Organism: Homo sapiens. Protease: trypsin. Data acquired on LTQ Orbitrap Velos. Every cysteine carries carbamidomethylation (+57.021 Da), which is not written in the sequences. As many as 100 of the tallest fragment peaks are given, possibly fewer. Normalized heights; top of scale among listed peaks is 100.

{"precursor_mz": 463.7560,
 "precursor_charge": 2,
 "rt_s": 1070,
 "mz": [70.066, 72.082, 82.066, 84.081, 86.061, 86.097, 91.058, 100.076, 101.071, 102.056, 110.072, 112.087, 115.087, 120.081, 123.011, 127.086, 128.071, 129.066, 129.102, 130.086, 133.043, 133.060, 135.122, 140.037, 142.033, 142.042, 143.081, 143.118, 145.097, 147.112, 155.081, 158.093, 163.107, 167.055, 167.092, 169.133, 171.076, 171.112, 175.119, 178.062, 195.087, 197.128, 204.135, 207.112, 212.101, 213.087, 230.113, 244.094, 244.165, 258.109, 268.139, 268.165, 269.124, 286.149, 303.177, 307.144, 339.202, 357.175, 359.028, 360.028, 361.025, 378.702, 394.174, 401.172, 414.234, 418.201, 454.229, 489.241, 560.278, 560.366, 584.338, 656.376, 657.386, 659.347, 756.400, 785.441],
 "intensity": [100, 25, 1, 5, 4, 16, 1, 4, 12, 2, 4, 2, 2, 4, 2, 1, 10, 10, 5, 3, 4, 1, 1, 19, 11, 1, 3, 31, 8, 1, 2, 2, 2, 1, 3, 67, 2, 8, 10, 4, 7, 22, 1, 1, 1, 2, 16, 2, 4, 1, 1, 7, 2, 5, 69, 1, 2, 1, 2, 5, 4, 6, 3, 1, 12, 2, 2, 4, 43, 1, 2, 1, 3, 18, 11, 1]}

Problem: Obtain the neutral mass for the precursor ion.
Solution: 925.497 Da; that is (m/z − 1.00728) times 2.

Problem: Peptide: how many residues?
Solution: Its length is 9 residues.

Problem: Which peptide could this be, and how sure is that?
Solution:
1) AVPVAADQR (99%)

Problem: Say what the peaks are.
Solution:
70.066: P immonium
72.082: V immonium
101.071: Q immonium
112.087: R-NH3 immonium
115.087: AA-CO internal
143.081: AA internal
143.118: a2
158.093: y1-NH3
169.133: VP-CO internal
171.112: b2
175.119: y1
197.128: VP internal
244.094: DQ internal
258.109: AAD internal
268.165: b3
286.149: y2-NH3
303.177: y2
339.202: PVAA internal
357.175: VAAD internal
378.702: y7²⁺
418.201: y3
454.229: PVAAD internal
489.241: y4
560.278: y5
659.347: y6
756.400: y7

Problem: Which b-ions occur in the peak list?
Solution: b2 and b3.

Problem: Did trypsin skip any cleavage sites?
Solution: No.

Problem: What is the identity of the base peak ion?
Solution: The ion at m/z 70.066 is P immonium, corresponding to the immonium ion of proline.

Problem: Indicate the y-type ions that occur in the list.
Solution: y1, y2, y3, y4, y5, y6 and y7.